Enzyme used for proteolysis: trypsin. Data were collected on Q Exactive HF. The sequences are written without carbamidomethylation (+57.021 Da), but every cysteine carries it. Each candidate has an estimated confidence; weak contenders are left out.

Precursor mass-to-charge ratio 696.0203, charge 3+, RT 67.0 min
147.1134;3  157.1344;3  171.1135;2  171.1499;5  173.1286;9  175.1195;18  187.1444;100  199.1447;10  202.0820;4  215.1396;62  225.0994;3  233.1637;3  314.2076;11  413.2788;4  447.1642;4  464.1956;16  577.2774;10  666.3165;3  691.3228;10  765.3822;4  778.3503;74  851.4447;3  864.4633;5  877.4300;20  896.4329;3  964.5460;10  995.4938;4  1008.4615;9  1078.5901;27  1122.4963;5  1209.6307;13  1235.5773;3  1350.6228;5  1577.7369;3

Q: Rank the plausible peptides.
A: TLVVVSHDLNMVSNLCER (almost certain, 99%)

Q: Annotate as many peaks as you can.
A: 171.1499: internal VV-CO | 175.1195: y1 | 187.1444: a2 | 199.1447: internal VV | 202.0820: internal SN | 215.1396: b2 | 225.0994: internal SH | 314.2076: b3 | 413.2788: b4 | 447.1642: y3-NH3 | 464.1956: y3 | 577.2774: y4 | 691.3228: y5 | 778.3503: y6 | 877.4300: y7 | 964.5460: b9 | 1008.4615: y8 | 1078.5901: b10 | 1122.4963: y9 | 1209.6307: b11 | 1235.5773: y10 | 1350.6228: y11

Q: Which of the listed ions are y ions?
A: y1, y3, y4, y5, y6, y7, y8, y9, y10 and y11.

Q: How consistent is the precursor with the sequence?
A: Using the theoretical m/z of 696.0188, one obtains an error of +2.1 ppm.

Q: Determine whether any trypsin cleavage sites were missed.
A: None.

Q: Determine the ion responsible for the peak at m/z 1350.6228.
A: m/z 1350.6228 is labelled y11, which refers to the last 11 residues (DLNMVSNLCER), charge 1+.